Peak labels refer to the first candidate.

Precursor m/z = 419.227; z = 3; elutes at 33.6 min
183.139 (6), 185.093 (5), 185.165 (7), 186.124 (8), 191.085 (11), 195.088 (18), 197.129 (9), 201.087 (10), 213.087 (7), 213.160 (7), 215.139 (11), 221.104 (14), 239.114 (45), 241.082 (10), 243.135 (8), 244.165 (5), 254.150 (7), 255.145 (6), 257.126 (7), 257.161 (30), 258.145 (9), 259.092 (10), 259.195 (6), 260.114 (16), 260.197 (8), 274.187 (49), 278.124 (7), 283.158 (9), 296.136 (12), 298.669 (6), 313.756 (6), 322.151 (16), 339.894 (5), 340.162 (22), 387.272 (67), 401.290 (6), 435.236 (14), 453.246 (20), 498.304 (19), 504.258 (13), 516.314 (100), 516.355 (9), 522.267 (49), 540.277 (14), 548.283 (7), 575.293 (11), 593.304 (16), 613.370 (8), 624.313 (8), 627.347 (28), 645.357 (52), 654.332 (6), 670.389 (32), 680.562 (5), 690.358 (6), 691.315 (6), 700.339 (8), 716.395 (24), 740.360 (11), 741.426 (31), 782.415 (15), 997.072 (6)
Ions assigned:
y2	274.187
y3	387.272
y4	516.314
y5	645.357
y6	716.395
b2	239.114
b3	340.162
b4	453.246
b5	540.277
b7	740.360
y2-NH3	257.161
y4-H2O	498.304
y5-H2O	627.347
b2-H2O	221.104
b3-H2O	322.151
b4-H2O	435.236
b5-H2O	522.267
b6-H2O	593.304
internal IV-CO	185.165
internal TL-H2O	197.129
internal AE	201.087
internal IV	213.160
internal TL	215.139
internal EE-H2O	241.082
internal EI	243.135
internal EE	259.092
First choice: HTTLSAEEIVR
Certainty: confident, 99%
Mods: none
Calculated mass: 1254.6568 Da
Explained intensity: 66%
Bond coverage: 8 of 10
Protein match: ATP-dependent protease subunit HslV (hslV, Q8KD62)
Protein's organism: Chlorobaculum tepidum
Measured neutral mass: 1254.659 Da
Order not shown by the fragments: H1-T2, V10-R11

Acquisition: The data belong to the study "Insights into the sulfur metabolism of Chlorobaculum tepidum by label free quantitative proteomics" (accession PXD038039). The specimen is from Chlorobaculum tepidum TLS. Experimental condition: material: extracellular sulfur globules; time: 20 hours post incubation. The proteins underwent trypsin digestion. The fragments were produced by HCD.